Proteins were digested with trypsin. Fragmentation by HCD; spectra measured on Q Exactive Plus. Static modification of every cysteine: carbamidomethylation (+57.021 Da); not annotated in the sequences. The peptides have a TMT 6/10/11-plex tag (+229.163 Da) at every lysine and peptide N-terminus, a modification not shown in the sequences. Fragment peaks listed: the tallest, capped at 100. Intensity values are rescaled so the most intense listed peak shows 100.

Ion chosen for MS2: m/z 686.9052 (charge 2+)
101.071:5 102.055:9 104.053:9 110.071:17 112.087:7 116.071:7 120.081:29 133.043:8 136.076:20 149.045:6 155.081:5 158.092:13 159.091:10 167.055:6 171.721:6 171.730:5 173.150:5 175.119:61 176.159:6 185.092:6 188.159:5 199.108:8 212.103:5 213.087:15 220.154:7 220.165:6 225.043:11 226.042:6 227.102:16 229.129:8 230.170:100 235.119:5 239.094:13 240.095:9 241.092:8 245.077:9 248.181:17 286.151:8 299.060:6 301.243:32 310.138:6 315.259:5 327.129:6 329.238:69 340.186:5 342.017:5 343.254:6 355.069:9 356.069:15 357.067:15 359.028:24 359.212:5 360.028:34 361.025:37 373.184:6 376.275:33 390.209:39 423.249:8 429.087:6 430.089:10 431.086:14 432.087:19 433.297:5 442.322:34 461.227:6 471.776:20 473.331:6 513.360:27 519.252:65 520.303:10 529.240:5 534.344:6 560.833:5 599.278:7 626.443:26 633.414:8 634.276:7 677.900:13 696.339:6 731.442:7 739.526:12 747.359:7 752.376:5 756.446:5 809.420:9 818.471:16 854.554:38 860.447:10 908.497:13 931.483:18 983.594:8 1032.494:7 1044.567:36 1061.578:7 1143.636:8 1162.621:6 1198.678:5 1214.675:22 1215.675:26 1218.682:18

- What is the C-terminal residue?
  Arginine [R].

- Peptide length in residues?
  It has 11 residues.

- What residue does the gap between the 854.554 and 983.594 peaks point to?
  The spacing of 129.040 matches glutamate (E), whose residue mass is 129.043.

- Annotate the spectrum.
  230.170 [tag ion]; 329.238 [b1]; 519.252 [y5]; 175.119 [y1]; 390.209 [y4]; 854.554 [b6]; 1044.567 [y10]; 442.322 [b2]; 301.243 [a1]; 513.360 [b3]; 626.443 [b4]; 931.483 [y9]; 677.900 [precursor-H2O²⁺]; 158.092 [y1-NH3]; 739.526 [b5]; 860.447 [y8]; 102.055 [Imm-E]; 229.129 [y2-NH3]; 983.594 [b7]; 286.151 [y3-NH3]; 634.276 [y6]; 112.087 [Imm-R-NH3]; 747.359 [y7]; 373.184 [y4-NH3]; 1198.678 [b10]

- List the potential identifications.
  VIALLDESGAR
Estimated confidence: 99%

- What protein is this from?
  Alanine--tRNA ligase (alaS, A0ABX6NMT4), residues 477 to 487.